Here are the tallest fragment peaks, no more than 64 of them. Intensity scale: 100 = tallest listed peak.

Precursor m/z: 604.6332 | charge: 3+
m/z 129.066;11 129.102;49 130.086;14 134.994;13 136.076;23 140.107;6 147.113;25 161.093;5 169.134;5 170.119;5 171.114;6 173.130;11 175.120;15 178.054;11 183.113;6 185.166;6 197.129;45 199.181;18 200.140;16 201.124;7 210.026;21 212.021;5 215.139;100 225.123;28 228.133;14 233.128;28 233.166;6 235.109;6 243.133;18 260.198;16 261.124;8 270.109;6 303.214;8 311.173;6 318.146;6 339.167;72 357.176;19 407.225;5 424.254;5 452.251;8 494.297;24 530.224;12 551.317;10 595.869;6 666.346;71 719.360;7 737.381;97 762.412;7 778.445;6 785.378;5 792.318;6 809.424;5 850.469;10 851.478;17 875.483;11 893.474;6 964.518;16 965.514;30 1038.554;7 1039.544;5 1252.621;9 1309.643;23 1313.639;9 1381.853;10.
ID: EIPYGPDFDNIEFKK
Match probability: 99%
Mods: none
Explained intensity: 40%
Backbone bonds with an ion: 7 of 14
Source protein: Signal recognition particle subunit SEC65 (SEC65, P29478)
Residues: 205-219
Organism: Saccharomyces cerevisiae
Measured neutral mass: 1810.878 Da
Marked peaks:
y1	147.113
y4	551.317
y6	778.445
y7	893.474
y10	1252.621
y11	1309.643
y13^2	785.378
b2	243.133
y1-H2O	129.102
y1-NH3	130.086
b2-H2O	225.123
a2	215.139
internal-GPD	270.109
internal-PYG	318.146
internal-NIE-H2O	339.167
internal-NIE	357.176
internal-PYGPD	530.224
immonium Y	136.076

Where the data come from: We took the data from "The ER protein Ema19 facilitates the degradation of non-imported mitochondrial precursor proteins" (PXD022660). Organisms in this study: Chlamydomonas reinhardtii and Saccharomyces cerevisiae. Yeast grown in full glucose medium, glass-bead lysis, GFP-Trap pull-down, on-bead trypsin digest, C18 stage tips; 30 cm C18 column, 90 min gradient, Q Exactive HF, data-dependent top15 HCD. Recorded for this sample: material: cell lysate; medium: full medium with 2% glucose; extract: GFP-Trap co-immunoprecipitation, on-bead tryptic digest. The sample was digested using trypsin. Acquisition was done on Q Exactive HF. Where isotope peaks gave a fragment's charge, it was converted to its singly charged m/z.